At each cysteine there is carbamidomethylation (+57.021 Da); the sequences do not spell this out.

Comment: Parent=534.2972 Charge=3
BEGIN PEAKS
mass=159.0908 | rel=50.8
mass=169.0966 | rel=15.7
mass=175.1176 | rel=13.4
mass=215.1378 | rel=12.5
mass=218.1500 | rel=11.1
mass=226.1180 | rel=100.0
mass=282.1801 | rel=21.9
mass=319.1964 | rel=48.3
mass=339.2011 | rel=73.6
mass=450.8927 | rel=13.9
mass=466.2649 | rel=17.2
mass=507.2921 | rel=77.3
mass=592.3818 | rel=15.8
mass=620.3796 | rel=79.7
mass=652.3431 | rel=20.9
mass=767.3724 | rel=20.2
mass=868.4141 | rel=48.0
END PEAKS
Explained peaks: 218.1500 = y2+, 319.1964 = y3+, 466.2649 = y4+, 652.3431 = y5+, 767.3724 = y6+, 868.4141 = y7+, 226.1180 = b2+, 339.2011 = b3+, 507.2921 = b5+, 620.3796 = b6+, 592.3818 = a6+, 169.0966 = int(PA), 215.1378 = int(LT), 282.1801 = int(LPA), 159.0908 = Imm-W
Possible identities:
  PQLPALLTDWFTAK	99%
PTMs: none
Molecular formula: C77H117N17O20
Precursor error: +2.3 ppm
Backbone bonds with an ion: 10 of 13
Protein's organism: Ruegeria pomeroyi
Observed mass: 1599.870 Da
Order taken from the database: P1-Q2, P4-A5, A13-K14

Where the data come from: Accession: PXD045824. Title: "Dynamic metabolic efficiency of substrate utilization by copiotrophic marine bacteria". Species in the dataset: Alteromonas macleodii and Ruegeria pomeroyi DSS-3. Sample conditions: strain: DSS-3; material: cells; medium: acetate. The peptides come from proteins digested with trypsin. The experiment used Orbitrap Fusion as its mass spectrometer.